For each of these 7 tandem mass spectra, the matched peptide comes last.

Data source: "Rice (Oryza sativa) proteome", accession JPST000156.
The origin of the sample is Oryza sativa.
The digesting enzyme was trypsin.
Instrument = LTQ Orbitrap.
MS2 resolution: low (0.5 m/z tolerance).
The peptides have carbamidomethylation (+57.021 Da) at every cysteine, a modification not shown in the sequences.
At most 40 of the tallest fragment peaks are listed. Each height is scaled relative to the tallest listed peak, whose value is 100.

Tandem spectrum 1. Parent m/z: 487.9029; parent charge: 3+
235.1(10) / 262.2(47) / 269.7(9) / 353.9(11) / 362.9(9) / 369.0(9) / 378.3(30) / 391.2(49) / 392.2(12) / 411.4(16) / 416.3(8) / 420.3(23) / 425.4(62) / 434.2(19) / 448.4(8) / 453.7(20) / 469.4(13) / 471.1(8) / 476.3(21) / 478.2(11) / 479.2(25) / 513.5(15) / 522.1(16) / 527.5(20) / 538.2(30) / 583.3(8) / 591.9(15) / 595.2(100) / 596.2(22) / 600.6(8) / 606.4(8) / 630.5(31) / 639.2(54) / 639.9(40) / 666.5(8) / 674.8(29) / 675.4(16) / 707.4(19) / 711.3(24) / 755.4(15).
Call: LANHLGTCGFESR
Reliability: 0.99
Cleavages seen: 8 of 12
Interpreted peaks: y2 = 262.2; y3 = 391.2; y4 = 538.2; y4++ = 269.7; y5 = 595.2; y6 = 755.4; y6++ = 378.3; y11++ = 639.2; y12++ = 674.8; b6 = 606.4; b7 = 707.4; b8++ = 434.2; y11-H2O++ = 630.5; b8-H2O++ = 425.4; b10-H2O++ = 527.5; y3 M+1 = 392.2; y5 M+1 = 596.2

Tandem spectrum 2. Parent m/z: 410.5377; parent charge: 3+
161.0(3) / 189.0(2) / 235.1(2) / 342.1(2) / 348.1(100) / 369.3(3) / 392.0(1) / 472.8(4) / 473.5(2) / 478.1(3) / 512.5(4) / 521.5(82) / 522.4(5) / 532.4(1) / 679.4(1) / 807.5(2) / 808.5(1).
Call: GMPHKFYHGR
Reliability: 0.99
Cleavages seen: 6 of 9
Interpreted peaks: y3 = 369.3; y4 = 532.4; y5 = 679.4; y6 = 807.5; y7++ = 472.8; y8++ = 521.5; y8+++ = 348.1; b2 = 189.0; y8-H2O++ = 512.5

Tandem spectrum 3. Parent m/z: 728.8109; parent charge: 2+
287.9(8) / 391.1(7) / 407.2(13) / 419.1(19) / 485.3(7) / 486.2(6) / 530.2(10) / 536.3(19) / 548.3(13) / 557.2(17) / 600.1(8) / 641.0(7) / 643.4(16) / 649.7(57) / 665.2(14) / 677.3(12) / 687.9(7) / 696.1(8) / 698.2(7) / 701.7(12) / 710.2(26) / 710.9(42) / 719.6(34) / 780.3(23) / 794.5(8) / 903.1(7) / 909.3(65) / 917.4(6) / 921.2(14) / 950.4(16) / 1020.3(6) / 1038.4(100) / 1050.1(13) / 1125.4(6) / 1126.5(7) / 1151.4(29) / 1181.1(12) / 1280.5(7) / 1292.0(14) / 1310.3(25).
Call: ASFLEEDEEMEK
Reliability: 0.99
Cleavages seen: 9 of 11
Interpreted peaks: y3 = 407.2; y4 = 536.3; y5 = 665.2; y6 = 780.3; y7 = 909.3; y8 = 1038.4; y9 = 1151.4; y10++ = 649.7; b4 = 419.1; b5 = 548.3; b6 = 677.3; b8 = 921.2; b9 = 1050.1; b11 = 1310.3; y8-H2O = 1020.3; y10-H2O = 1280.5; y10-H2O++ = 641.0; b3-H2O = 287.9; b5-H2O = 530.2; b8-H2O = 903.1; a4 = 391.1; p-H2O++ = 719.6

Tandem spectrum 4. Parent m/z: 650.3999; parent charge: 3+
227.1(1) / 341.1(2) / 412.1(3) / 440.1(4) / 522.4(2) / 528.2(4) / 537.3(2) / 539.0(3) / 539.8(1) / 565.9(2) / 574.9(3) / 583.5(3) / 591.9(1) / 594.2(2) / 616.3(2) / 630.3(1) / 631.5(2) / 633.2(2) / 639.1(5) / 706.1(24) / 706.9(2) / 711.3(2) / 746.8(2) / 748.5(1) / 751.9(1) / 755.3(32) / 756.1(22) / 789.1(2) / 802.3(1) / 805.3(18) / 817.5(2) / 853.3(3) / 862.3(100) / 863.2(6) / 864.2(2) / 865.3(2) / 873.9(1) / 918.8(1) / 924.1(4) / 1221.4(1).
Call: LLNVVNELETLKPVVLR
Reliability: 0.99
Cleavages seen: 5 of 16
Interpreted peaks: y9++ = 528.2; y12++ = 706.1; y13++ = 755.3; y14++ = 805.3; y15++ = 862.3; y15+++ = 574.9; b4 = 440.1; b5 = 539.0; a4 = 412.1; b5 M+1 = 539.8

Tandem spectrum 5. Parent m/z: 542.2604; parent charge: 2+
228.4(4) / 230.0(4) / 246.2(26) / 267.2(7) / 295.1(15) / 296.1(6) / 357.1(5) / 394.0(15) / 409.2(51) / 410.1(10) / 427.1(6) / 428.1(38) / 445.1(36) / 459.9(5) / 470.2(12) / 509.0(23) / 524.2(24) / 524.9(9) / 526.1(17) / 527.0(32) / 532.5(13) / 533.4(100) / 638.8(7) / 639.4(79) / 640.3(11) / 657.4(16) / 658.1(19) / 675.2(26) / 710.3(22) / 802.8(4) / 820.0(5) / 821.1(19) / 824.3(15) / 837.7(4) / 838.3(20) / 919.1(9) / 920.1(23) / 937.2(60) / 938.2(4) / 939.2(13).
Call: GSDNAVMYVK
Reliability: 0.99
Cleavages seen: 7 of 9
Interpreted peaks: y2 = 246.2; y3 = 409.2; y5 = 639.4; y6 = 710.3; y7 = 824.3; y8 = 939.2; y8++ = 470.2; b5 = 445.1; b7 = 675.2; b8 = 838.3; b9 = 937.2; b4-NH3 = 357.1; b5-H2O = 427.1; b5-NH3 = 428.1; b6-H2O = 526.1; b7-NH3 = 658.1; b8-NH3 = 821.1; p-H2O++ = 533.4; y3 M+1 = 410.1; y5 M+1 = 640.3; b9 M+1 = 938.2

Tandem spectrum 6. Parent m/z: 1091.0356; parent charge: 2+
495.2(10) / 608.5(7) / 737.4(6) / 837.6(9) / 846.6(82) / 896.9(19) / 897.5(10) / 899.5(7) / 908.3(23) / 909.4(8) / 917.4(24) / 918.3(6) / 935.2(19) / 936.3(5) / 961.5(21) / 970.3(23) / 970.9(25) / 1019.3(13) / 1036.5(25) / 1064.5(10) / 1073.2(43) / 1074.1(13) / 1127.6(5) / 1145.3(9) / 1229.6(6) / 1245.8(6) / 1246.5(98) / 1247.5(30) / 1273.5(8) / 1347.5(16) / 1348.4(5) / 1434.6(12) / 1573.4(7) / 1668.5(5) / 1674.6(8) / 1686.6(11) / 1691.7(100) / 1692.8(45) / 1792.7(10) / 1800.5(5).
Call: LQFTPCSTPIQGNEINFSK
Reliability: 0.99
Cleavages seen: 12 of 18 | Source protein: Dirigent protein (Os12g0198700, A0A8J8XHF1)
Interpreted peaks: y4 = 495.2; y5 = 608.5; y6 = 737.4; y8 = 908.3; y9 = 1036.5; y11 = 1246.5; y12 = 1347.5; y13 = 1434.6; y15 = 1691.7; y15++ = 846.6; y16 = 1792.7; y16++ = 896.9; y17++ = 970.9; b8 = 935.2; b10 = 1145.3; b11 = 1273.5; b14 = 1573.4; b15 = 1686.6; b16 = 1800.5; y9-NH3 = 1019.3; y11-NH3 = 1229.6; y15-NH3 = 1674.6; y17-H2O++ = 961.5; b8-H2O = 917.4; b10-H2O = 1127.6; b15-H2O = 1668.5; y8 M+1 = 909.4; b8 M+1 = 936.3; y11 M+1 = 1247.5; y12 M+1 = 1348.4; y15 M+1 = 1692.8

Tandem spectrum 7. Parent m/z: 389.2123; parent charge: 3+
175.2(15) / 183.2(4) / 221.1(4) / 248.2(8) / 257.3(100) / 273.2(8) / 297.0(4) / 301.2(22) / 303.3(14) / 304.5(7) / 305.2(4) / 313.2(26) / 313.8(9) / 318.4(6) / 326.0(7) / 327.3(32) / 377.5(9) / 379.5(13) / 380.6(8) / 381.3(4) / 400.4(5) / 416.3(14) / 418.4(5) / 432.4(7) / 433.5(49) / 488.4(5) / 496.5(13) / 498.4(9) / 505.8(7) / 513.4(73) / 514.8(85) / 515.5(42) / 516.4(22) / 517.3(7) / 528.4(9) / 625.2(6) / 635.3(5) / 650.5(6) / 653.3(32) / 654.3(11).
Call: HYSQHPIKR
Reliability: 0.99
Cleavages seen: 7 of 8
Interpreted peaks: y1 = 175.2; y2 = 303.3; y3 = 416.3; y4 = 513.4; y4++ = 257.3; y5 = 650.5; y5++ = 326.0; y7++ = 433.5; y8++ = 514.8; b2 = 301.2; b5 = 653.3; b5++ = 327.3; b7++ = 432.4; b8++ = 496.5; b5-H2O = 635.3; a2 = 273.2; b5 M+1 = 654.3